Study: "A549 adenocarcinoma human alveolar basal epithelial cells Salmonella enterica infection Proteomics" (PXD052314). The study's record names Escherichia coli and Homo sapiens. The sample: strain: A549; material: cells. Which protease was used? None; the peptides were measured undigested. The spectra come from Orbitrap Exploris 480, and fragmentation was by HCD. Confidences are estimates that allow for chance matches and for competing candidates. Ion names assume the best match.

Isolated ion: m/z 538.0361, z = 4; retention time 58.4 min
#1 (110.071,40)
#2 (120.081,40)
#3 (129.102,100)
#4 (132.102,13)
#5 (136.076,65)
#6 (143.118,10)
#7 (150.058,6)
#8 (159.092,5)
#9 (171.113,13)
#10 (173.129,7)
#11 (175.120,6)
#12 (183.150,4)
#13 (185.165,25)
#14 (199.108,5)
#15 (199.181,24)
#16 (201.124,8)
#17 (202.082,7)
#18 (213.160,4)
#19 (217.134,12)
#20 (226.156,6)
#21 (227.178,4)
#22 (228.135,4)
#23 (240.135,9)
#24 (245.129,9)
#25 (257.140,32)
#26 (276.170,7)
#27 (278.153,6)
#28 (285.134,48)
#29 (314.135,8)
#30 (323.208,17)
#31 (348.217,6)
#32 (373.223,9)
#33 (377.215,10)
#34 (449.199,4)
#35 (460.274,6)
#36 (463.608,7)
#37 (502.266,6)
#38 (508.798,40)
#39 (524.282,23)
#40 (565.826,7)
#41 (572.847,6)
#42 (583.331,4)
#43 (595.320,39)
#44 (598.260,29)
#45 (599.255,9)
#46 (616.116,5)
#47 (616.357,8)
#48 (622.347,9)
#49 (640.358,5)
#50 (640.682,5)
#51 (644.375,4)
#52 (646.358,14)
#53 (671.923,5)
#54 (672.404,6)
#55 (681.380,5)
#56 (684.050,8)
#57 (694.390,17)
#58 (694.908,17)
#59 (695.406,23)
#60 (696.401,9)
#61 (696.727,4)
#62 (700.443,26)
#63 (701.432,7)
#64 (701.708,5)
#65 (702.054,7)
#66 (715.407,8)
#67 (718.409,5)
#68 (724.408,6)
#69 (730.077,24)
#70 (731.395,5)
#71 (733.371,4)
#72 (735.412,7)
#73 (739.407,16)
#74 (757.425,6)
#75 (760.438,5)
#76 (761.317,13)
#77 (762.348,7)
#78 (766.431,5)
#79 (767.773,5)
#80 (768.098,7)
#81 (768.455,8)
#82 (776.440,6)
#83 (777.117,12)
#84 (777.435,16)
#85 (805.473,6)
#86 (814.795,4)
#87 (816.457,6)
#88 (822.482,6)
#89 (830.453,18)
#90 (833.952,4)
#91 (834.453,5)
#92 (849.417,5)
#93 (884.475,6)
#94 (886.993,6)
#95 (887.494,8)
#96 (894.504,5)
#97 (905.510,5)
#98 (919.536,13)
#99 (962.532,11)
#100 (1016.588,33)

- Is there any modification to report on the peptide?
  No modifications to list.

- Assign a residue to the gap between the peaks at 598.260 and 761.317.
  That is a gap of 163.057, so it matches tyrosine (Y) (residue mass 163.063).

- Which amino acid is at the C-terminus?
  It is arginine (R).

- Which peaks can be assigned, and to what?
  y1 (175.120) | y2 (276.170) | y3 (377.215) | y4 (524.282) | y5 (595.320) | y6 (694.390) | y7 (822.482) | y8 (919.536) | y8^2 (460.274) | y9 (1016.588) | y9^2 (508.798) | y10^2 (572.847) | y12^2 (694.908) | y12^3 (463.608) | y13^2 (776.440) | y14^2 (833.952) | y15^2 (884.475) | b2 (285.134) | b5 (598.260) | b6 (761.317) | a2 (257.140) | internal VA-CO (143.118) | internal VA (171.113) | internal PT (199.108) | internal FP-CO (217.134) | internal KP (226.156) | internal FP (245.129) | internal PTD (314.135) | internal KPP (323.208) | internal PFK (373.223) | internal PKVAFT (644.375) | imm. H (110.071) | imm. F (120.081) | imm. Y (136.076) | y12^2 isotope (695.406) | y14^2 isotope (834.453)

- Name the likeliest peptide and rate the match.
  HFPTDYPFKPPKVAFTTR
How sure: almost certain, 99%

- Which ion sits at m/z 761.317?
  The ion at m/z 761.317 is b6, corresponding to the first 6 residues (HFPTDY), charge 1+.

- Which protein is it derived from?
  Ubiquitin-conjugating enzyme E2 D2 (UBE2D2, P62837, Homo sapiens), residues 55 to 72 (not unique: other genes encoding it, 1).